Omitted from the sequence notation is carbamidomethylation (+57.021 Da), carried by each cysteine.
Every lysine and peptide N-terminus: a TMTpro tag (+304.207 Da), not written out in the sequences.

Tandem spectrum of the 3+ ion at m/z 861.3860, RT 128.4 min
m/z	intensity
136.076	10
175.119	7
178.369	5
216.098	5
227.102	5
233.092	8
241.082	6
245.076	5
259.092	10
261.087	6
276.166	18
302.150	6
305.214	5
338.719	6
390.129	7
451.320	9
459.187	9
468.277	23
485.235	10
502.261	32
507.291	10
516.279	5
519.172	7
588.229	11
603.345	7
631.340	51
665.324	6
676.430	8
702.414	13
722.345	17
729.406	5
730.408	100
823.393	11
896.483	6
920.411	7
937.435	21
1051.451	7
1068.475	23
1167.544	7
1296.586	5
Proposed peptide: YYVPS[Phospho]YEEVMNTGYPETR [probable]; alternatively YYVPSY[Phospho]EEVMNTGYPETR [outside chance]
Calculated monoisotopic mass: 2581.1409 Da | Error: -1.8 ppm | Share of listed intensity explained: 80% | From protein: Transmembrane protein 51 (Tmem51, Q99LG1) | Protein positions: 125-142 | Neutral mass: 2581.136 Da
Marked peaks, taking the likeliest candidate: 730.41 b3, 631.34 b2, 502.26 y4, 468.28 b1, 1068.48 y9, 937.44 y8, 276.17 y2, 722.35 y6, 702.41 a3, 823.39 y7, 259.09 int. EE, 136.08 imm Y, 485.24 y4-NH3, 1167.54 y10, 920.41 y8-NH3, 1051.45 y9-NH3, 603.35 a2, 175.12 y1, 665.32 y5, 241.08 int. EE-H2O, 896.48 b5-H3PO4, 1296.59 y11, 305.21 whole tag, 227.10 int. PE, 216.10 int. NT

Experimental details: This sample is of Mus musculus origin. Mouse pancreas tissue from a KRAS G12D PanIN model was analysed to study the role of BCKDK and BCKDH complex loss in pancreatic neoplasia. Phosphopeptides were enriched and quantified with TMT 16-plex labelling. The sample: material: pancreas tissue; extract: phosphopeptide enrichment (Fe-NTA). Digestion: trypsin. Fragmentation by HCD; spectra measured on Orbitrap Fusion Lumos.